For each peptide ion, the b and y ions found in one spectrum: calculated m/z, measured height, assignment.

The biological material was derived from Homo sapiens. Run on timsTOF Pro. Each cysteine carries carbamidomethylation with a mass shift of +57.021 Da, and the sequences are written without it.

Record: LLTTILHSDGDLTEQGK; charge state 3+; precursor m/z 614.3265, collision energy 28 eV
m/z = 328.223 relInt = 71 ann = b3 | m/z = 332.193 relInt = 42 ann = y3 |
m/z = 461.235 relInt = 48 ann = y4 | m/z = 525.241 relInt = 64 ann = y10^2 |
m/z = 562.283 relInt = 35 ann = y5 | m/z = 593.770 relInt = 85 ann = y11^2 |
m/z = 650.312 relInt = 24 ann = y12^2 | m/z = 675.367 relInt = 49 ann = y6 |
m/z = 706.854 relInt = 49 ann = y13^2 | m/z = 757.378 relInt = 49 ann = y14^2 |
m/z = 807.902 relInt = 100 ann = y15^2 | m/z = 819.423 relInt = 68 ann = b15^2 |
m/z = 864.444 relInt = 34 ann = y16^2 | m/z = 962.443 relInt = 18 ann = y9 |
m/z = 1049.475 relInt = 10 ann = y10 | m/z = 1186.533 relInt = 12 ann = y11

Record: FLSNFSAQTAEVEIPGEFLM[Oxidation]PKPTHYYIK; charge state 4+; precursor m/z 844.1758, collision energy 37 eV
m/z = 586.324 relInt = 100 ann = y4 | m/z = 609.303 relInt = 37 ann = b5 |
m/z = 696.335 relInt = 19 ann = b6 | m/z = 841.934 relInt = 34 ann = y13^2 |
m/z = 870.445 relInt = 29 ann = y14^2 | m/z = 895.431 relInt = 48 ann = b8 |
m/z = 918.971 relInt = 33 ann = y15^2 | m/z = 921.483 relInt = 58 ann = y7 |
m/z = 996.479 relInt = 67 ann = b9 | m/z = 1040.035 relInt = 74 ann = y17^2 |
m/z = 1089.569 relInt = 41 ann = y18^2 | m/z = 1240.133 relInt = 18 ann = y21^2 |
m/z = 1424.669 relInt = 37 ann = b13

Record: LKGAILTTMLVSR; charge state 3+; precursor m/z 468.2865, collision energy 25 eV
m/z = 361.219 relInt = 100 ann = y3 | m/z = 474.303 relInt = 39 ann = y4 |
m/z = 483.329 relInt = 44 ann = b5 | m/z = 596.413 relInt = 43 ann = b6 |
m/z = 605.344 relInt = 38 ann = y5 | m/z = 706.392 relInt = 39 ann = y6 |
m/z = 798.508 relInt = 75 ann = b8

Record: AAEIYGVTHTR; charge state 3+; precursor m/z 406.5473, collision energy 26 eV
m/z = 307.174 relInt = 53 ann = y5^2 | m/z = 335.685 relInt = 100 ann = y6^2 |
m/z = 413.226 relInt = 54 ann = y3 | m/z = 514.273 relInt = 93 ann = y4 |
m/z = 613.342 relInt = 37 ann = y5 | m/z = 670.363 relInt = 82 ann = y6 |
m/z = 833.426 relInt = 78 ann = y7 | m/z = 946.510 relInt = 53 ann = y8

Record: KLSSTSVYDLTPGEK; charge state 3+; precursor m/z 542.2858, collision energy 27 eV
m/z = 329.218 relInt = 77 ann = b3 | m/z = 333.177 relInt = 74 ann = y3 |
m/z = 430.230 relInt = 54 ann = y4 | m/z = 491.248 relInt = 61 ann = b9^2 |
m/z = 517.298 relInt = 36 ann = b5 | m/z = 531.277 relInt = 100 ann = y5 |
m/z = 604.330 relInt = 31 ann = b6 | m/z = 644.361 relInt = 61 ann = y6 |
m/z = 703.398 relInt = 39 ann = b7 | m/z = 759.388 relInt = 48 ann = y7 |
m/z = 866.462 relInt = 53 ann = b8 | m/z = 922.452 relInt = 99 ann = y8 |
m/z = 981.489 relInt = 12 ann = b9 | m/z = 1021.520 relInt = 56 ann = y9

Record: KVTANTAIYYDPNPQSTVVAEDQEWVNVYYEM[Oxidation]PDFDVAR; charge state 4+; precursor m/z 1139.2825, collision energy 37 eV
m/z = 483.721 relInt = 100 ann = y8^2 | m/z = 548.242 relInt = 85 ann = y9^2 |
m/z = 607.320 relInt = 49 ann = y5 | m/z = 711.306 relInt = 61 ann = y11^2 |
m/z = 726.362 relInt = 88 ann = b13^2 | m/z = 799.467 relInt = 53 ann = b8 |
m/z = 819.400 relInt = 47 ann = y7 | m/z = 962.531 relInt = 8 ann = b9 |
m/z = 982.492 relInt = 68 ann = b18^2 | m/z = 1095.478 relInt = 65 ann = y9 |
m/z = 1125.594 relInt = 30 ann = b10 | m/z = 1246.539 relInt = 67 ann = y20^2 |
m/z = 1296.073 relInt = 71 ann = y21^2

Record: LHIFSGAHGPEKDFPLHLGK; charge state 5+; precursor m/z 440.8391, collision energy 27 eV
m/z = 251.150 relInt = 84 ann = b2 | m/z = 332.711 relInt = 100 ann = y6^2 |
m/z = 511.303 relInt = 74 ann = b4 | m/z = 567.361 relInt = 68 ann = y5 |
m/z = 655.356 relInt = 31 ann = b6 | m/z = 664.414 relInt = 50 ann = y6 |
m/z = 817.410 relInt = 75 ann = b15^2 | m/z = 926.509 relInt = 67 ann = y8

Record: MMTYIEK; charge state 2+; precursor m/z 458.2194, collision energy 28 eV
m/z = 276.155 relInt = 88 ann = y2 | m/z = 364.136 relInt = 32 ann = b3 |
m/z = 389.239 relInt = 100 ann = y3 | m/z = 552.303 relInt = 55 ann = y4 |
m/z = 653.350 relInt = 97 ann = y5 | m/z = 784.391 relInt = 74 ann = y6

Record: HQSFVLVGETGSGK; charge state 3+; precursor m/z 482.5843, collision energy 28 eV
m/z = 204.134 relInt = 31 ann = y2 | m/z = 266.125 relInt = 27 ann = b2 |
m/z = 300.150 relInt = 7 ann = b5^2 | m/z = 348.188 relInt = 25 ann = y4 |
m/z = 353.157 relInt = 28 ann = b3 | m/z = 449.235 relInt = 91 ann = y5 |
m/z = 499.259 relInt = 20 ann = b9^2 | m/z = 500.225 relInt = 30 ann = b4 |
m/z = 547.298 relInt = 26 ann = y11^2 | m/z = 578.278 relInt = 13 ann = y6 |
m/z = 578.293 relInt = 17 ann = b11^2 | m/z = 599.294 relInt = 100 ann = b5 |
m/z = 635.299 relInt = 38 ann = y7 | m/z = 650.320 relInt = 16 ann = b13^2 |
m/z = 712.378 relInt = 38 ann = b6 | m/z = 734.368 relInt = 75 ann = y8 |
m/z = 847.452 relInt = 22 ann = y9 | m/z = 868.468 relInt = 10 ann = b8

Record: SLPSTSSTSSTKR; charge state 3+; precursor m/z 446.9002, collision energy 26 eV
m/z = 404.262 relInt = 74 ann = y3 | m/z = 477.746 relInt = 99 ann = y9^2 |
m/z = 491.294 relInt = 43 ann = y4 | m/z = 521.262 relInt = 69 ann = y10^2 |
m/z = 569.789 relInt = 79 ann = y11^2 | m/z = 578.326 relInt = 52 ann = y5 |
m/z = 679.373 relInt = 93 ann = y6 | m/z = 766.405 relInt = 46 ann = y7 |
m/z = 853.437 relInt = 100 ann = y8 | m/z = 954.485 relInt = 70 ann = y9 |
m/z = 1041.517 relInt = 58 ann = y10